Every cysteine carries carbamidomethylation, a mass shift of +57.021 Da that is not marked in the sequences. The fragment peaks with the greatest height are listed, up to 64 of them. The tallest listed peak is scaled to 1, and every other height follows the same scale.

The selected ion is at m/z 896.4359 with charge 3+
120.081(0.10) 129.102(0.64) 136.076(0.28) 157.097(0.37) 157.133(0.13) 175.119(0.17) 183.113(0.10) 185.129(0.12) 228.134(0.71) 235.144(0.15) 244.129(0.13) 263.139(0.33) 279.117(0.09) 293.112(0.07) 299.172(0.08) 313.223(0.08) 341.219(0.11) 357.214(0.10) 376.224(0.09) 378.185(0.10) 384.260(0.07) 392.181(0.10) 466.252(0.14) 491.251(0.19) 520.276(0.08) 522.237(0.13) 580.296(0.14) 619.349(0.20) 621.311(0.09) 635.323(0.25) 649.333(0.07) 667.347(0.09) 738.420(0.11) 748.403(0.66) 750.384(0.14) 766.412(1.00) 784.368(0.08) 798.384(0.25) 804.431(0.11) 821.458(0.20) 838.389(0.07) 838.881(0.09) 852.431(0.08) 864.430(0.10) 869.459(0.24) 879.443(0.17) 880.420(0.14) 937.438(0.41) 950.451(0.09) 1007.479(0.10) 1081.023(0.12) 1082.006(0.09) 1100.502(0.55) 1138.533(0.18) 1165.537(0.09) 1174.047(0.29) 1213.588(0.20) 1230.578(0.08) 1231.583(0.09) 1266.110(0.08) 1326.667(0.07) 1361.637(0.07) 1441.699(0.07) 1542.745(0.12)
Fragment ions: 175.119 y1; 466.252 y4; 580.296 y5; 880.420 y7; 937.438 y8; 1100.502 y9; 1213.588 y10; 1326.667 y11; 1441.699 y12; 1542.745 y13; 864.430 y15++; 950.451 y17++; 1007.479 y18++; 1081.023 y19++; 1138.533 y20++; 1174.047 y21++; 1230.578 y22++; 1266.110 y23++; 157.097 b2; 228.134 b3; 341.219 b4; 1361.637 b14; 1165.537 y21-NH3++; 129.102 a2; 313.223 a4; 157.133 internal AL-CO; 185.129 internal AL; 120.081 F immonium; 136.076 Y immonium
Peptide: GVALADFNGDGKTDIIYGNWNGPHR, near certain, 99%
Mods: none
Formula: C119H175N35O37
Matched intensity: 49%

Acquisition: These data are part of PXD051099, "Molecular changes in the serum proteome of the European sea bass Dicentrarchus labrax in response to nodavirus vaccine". The sample is from Dicentrarchus labrax. Sample conditions: material: blood serum. The digesting enzyme was trypsin. Acquisition instrument: Orbitrap Exploris 480.